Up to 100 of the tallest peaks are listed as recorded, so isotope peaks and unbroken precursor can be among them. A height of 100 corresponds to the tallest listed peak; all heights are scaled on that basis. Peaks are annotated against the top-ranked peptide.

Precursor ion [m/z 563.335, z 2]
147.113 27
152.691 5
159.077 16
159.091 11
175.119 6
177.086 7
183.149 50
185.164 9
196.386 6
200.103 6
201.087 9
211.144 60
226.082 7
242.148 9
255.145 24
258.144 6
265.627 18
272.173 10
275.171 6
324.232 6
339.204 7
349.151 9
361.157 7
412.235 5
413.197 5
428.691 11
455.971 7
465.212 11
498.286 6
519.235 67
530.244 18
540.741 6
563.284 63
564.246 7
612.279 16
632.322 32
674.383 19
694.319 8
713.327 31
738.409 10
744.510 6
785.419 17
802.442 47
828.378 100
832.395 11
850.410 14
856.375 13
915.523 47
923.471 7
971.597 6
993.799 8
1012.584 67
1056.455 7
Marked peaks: 147.113 (y1); 275.171 (y2); 674.383 (y6); 802.442 (y7); 915.523 (y8); 1012.584 (y9); 211.144 (b2); 324.232 (b3); 738.409 (b7); 258.144 (y2-NH3); 785.419 (y7-NH3); 183.149 (a2); 339.204 (internal PLQ)
Suggested sequence: LPLQSAQLQK (secure, 99%)
PTMs: none
Backbone bonds with an ion: 7 of 9
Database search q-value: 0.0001
From protein: Nonsense-mediated mRNA decay factor SMG8 (smg-8, O62301)
Taxon: Caenorhabditis elegans
Order not shown by the fragments: S5-Q7

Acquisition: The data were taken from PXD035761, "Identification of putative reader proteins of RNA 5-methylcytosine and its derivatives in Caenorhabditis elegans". The sample is from Caenorhabditis elegans. Experimental condition: material: whole worm lysate, RNA bait pulldown; time: gravid adult; medium: NGM plates with E. coli HB101. Protein digestion was performed with trypsin. MS instrument: Q Exactive. Charge deconvolution was applied to those fragments whose charge was readable.